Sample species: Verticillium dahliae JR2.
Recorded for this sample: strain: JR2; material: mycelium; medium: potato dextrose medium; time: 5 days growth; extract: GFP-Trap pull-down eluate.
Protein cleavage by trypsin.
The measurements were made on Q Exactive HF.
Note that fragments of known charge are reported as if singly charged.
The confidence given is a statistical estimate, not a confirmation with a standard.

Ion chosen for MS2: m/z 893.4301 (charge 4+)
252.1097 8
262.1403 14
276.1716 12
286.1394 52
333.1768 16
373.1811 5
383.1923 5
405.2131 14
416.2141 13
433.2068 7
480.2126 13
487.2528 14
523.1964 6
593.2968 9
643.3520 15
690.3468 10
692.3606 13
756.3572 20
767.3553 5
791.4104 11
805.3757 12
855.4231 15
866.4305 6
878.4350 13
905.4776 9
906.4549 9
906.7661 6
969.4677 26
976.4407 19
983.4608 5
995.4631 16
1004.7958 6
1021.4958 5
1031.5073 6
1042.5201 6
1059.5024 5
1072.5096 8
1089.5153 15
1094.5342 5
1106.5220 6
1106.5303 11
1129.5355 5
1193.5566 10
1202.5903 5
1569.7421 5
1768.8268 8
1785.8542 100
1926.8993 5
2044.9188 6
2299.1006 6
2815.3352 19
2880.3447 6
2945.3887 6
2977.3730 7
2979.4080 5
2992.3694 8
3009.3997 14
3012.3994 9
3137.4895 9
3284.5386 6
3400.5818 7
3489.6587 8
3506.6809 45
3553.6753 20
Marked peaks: 252.11 [int. GH(+57.02)], 262.14 [y2], 276.17 [int. FK], 286.14 [b3], 333.18 [y3], 405.21 [a4], 416.21 [y4-CH4SO], 433.21 [b4], 480.21 [y4], 593.30 [y5], 690.35 [b6], 692.36 [y6-CH4SO], 756.36 [y6], 791.41 [b14^2], 805.38 [b7], 855.42 [y7], 905.48 [y8-CH4SO], 969.47 [y8], 976.44 [b9], 995.46 [y16^2], 1042.52 [b18-NH3^2], 1059.50 [y17^2], 1072.51 [b10-NH3], 1089.52 [b10], 1106.53 [y9], 1193.56 [y10], 1202.59 [b11], 1569.74 [y26^2], 1785.85 [precursor^2], 2815.34 [b24], 2992.37 [y25-H2O], 3400.58 [y28]
Candidates:
1) GIDFKEDGNILGH(+57.02)KLEYNYNSHNVYIM(+15.99)ADK (leaning)
Neutral mass: 3569.691 Da